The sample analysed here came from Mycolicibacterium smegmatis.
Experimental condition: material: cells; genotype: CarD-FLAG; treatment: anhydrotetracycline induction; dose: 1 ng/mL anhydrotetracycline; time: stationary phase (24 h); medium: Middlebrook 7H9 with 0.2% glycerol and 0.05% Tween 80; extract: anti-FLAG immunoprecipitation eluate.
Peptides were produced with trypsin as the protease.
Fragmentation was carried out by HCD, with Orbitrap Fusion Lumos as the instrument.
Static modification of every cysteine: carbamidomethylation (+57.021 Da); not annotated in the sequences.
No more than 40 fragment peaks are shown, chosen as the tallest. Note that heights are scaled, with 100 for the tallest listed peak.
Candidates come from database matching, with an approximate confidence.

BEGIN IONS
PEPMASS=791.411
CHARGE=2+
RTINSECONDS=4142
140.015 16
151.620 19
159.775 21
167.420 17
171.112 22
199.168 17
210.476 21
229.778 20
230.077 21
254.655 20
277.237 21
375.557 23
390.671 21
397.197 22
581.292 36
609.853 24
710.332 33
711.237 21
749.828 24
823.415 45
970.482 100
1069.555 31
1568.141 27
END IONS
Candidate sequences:
1. LGLDNVFLEFDTAK: 90%
Modified residues: none
Monoisotopic mass: 1580.8086 Da
Bond coverage: 6 of 13
Source protein: Oxidoreductase YqjQ (MSMEG_0771, A0QQI9)
Labelled peaks: 171.112 = b2, 230.077 = internal DN, 581.292 = y5, 710.332 = y6, 823.415 = y7, 970.482 = y8, 1069.555 = y9